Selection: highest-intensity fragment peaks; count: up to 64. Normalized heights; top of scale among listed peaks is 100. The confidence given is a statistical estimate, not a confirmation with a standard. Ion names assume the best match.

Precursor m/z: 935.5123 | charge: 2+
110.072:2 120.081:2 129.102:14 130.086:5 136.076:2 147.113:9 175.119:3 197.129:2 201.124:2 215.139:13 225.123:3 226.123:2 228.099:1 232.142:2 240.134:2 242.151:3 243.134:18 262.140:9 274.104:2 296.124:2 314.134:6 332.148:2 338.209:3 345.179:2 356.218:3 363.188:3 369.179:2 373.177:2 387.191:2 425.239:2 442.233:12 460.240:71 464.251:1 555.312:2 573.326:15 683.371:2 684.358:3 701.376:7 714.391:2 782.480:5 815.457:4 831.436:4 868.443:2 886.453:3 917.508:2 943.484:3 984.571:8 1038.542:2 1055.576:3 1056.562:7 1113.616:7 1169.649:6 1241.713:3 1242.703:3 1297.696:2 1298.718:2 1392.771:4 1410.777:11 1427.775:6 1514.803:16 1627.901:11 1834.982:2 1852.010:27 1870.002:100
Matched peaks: 129.102 -> y1-H2O | 130.086 -> y1-NH3 | 147.113 -> y1 | 201.124 -> internal-LS | 215.139 -> a2 | 225.123 -> b2-H2O | 242.151 -> internal-LQ | 243.134 -> b2 | 262.140 -> y2 | 274.104 -> internal-SGE | 296.124 -> internal-PTD-H2O | 314.134 -> internal-PTD | 338.209 -> b3-H2O | 345.179 -> y3-H2O | 356.218 -> b3 | 363.188 -> y3 | 369.179 -> internal-EKE-H2O | 387.191 -> internal-EKE | 425.239 -> b4-H2O | 442.233 -> y4-H2O | 460.240 -> y4 | 555.312 -> y5-H2O | 573.326 -> y5 | 683.371 -> y6-H2O | 684.358 -> y6-NH3 | 701.376 -> y6 | 714.391 -> y13^2+ | 868.443 -> b8-H2O | 886.453 -> b8 | 943.484 -> b9 | 984.571 -> y9 | 1038.542 -> b10-H2O | 1056.562 -> b10 | 1113.616 -> y10 | 1169.649 -> b11 | 1241.713 -> y11 | 1297.696 -> b12 | 1392.771 -> b13-H2O | 1410.777 -> b13 | 1427.775 -> y13 | 1514.803 -> y14 | 1627.901 -> y15
Putative IDs:
1) ELLSGEKEGLLQLPTDK, 0.99
Modified residues: none; Calculated mass: 1869.0095 Da; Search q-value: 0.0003; Source protein: L-ascorbate peroxidase (LOC100838967, I1GQU0); Neutral mass: 1869.010 Da; Residues whose order the peaks leave open: E1-L2, G5-E6

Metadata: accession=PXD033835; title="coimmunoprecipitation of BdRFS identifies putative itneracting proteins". The material is from Brachypodium distachyon. Sample details: material: leaf; health: healthy; extract: co-immunoprecipitation eluate, in-gel trypsin digest. Peptides were generated by digestion with trypsin. Recorded on Q Exactive HF. Fragment m/z values are singly charged equivalents where a charge could be assigned, and as recorded otherwise.